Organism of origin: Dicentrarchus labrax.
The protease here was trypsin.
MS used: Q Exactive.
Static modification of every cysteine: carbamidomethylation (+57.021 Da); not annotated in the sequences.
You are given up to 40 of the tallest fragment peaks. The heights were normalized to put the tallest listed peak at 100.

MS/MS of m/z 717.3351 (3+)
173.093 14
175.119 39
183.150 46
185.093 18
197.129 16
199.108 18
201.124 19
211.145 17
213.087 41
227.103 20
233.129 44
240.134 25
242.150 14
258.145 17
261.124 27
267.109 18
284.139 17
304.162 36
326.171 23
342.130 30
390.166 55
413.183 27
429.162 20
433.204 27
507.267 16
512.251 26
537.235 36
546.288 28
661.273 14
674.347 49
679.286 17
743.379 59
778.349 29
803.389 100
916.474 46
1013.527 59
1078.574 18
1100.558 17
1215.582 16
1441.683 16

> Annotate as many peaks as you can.
173.093 (b2), 175.119 (y1), 183.150 (PI-CO internal), 185.093 (SP internal), 199.108 (PE-CO internal), 211.145 (PI internal), 227.103 (PE internal), 233.129 (PY-CO internal), 242.150 (a3), 261.124 (PY internal), 304.162 (y2), 342.130 (PED internal), 390.166 (PYE internal), 429.162 (PEDS internal), 433.204 (b4), 507.267 (y8^2), 537.235 (PYEF internal), 546.288 (y4), 674.347 (y5), 803.389 (y6), 916.474 (y7), 1013.527 (y8), 1100.558 (y9), 1215.582 (y10), 1441.683 (y12)

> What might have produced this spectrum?
1. TAPYEFPEDSPIEQLEER, probability 99%

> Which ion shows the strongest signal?
mz=803.389; ion=y6; description=the last 6 residues (EQLEER), charge 1+

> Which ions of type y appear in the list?
y1, y2, y4, y5, y6, y7, y8, y9, y10 and y12.